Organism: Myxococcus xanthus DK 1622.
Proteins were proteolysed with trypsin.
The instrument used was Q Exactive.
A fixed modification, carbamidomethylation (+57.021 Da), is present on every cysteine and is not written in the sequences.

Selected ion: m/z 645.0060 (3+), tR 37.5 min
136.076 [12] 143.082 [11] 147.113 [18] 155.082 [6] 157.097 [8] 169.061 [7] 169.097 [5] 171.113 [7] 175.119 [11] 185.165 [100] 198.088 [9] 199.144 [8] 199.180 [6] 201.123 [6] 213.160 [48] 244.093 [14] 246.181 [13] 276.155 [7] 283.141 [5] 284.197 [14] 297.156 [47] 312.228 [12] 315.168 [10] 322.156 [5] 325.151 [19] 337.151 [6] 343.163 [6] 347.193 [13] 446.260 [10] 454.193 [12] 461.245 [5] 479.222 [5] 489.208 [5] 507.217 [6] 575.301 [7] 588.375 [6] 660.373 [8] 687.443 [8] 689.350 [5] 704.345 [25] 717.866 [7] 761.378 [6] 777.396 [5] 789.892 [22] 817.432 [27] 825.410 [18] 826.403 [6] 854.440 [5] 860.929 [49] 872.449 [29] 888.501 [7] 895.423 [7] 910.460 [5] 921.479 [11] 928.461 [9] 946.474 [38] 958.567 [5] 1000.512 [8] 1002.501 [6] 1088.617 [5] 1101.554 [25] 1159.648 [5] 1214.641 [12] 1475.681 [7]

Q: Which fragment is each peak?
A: 147.113 -> y1, 246.181 -> y2, 660.373 -> y5, 872.449 -> y7, 1000.512 -> y8, 1101.554 -> y9, 1214.641 -> y10, 689.350 -> y11 2+, 717.866 -> y12 2+, 761.378 -> y13 2+, 789.892 -> y14 2+, 825.410 -> y15 2+, 860.929 -> y16 2+, 910.460 -> y17 2+, 213.160 -> b2, 284.197 -> b3, 854.440 -> y7-H2O, 185.165 -> a2, 143.082 -> int. AA, 171.113 -> int. VA, 136.076 -> immonium Y

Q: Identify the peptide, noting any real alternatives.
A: LVAAGSGYITQPDREEVK, 99%
Another precursor seems to contribute: EGGVEIEEVAEK (2+, m/z 644.82): 244.093 -> b3, 276.155 -> y2, 343.163 -> b4, 347.193 -> y3, 446.260 -> y4, 575.301 -> y5, 704.345 -> y6, 817.432 -> y7, 946.474 -> y8